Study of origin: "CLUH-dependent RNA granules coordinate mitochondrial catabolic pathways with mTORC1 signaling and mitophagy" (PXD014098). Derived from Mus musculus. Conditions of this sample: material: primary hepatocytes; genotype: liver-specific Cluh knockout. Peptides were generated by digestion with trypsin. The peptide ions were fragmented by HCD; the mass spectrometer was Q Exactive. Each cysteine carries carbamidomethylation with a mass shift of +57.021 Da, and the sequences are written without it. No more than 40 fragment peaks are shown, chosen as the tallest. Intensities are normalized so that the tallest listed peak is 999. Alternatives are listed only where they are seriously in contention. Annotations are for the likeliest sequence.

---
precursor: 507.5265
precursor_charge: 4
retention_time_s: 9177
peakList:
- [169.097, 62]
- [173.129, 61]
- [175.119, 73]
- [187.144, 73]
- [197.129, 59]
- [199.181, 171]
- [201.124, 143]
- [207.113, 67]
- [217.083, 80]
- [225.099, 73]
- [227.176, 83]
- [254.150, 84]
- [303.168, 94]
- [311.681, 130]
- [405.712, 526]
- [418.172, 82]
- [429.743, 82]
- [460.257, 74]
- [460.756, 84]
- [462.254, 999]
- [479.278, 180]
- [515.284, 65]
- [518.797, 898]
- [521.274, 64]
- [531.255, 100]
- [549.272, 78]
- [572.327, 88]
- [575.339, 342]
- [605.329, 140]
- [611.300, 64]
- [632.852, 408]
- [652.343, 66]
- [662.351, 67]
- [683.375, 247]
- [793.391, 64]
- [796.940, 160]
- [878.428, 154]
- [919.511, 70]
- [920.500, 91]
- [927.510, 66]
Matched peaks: 462.254 [y8^2]; 518.797 [y9^2]; 405.712 [y7^2]; 632.852 [y11^2]; 575.339 [y10^2]; 683.375 [y12^2]; 199.181 [int. II-28]; 796.940 [y15^2]; 878.428 [b9]; 201.124 [b2]; 605.329 [y5-17]; 311.681 [y5^2]; 531.255 [b6-18]; 303.168 [y5-17^2]; 254.150 [b3-18]; 227.176 [int. II]; 217.083 [int. TD]; 549.272 [b6]; 175.119 [y1]; 662.351 [b7]; 793.391 [y7-17]; 521.274 [a6]; 173.129 [a2]
Top candidate: LSAYGGITDIIIGMPHRGR (99%)
Modifications: none; Theoretical neutral mass: 2026.0782 Da; Mass error: -0.7 ppm; Cleavages seen: 11 of 18; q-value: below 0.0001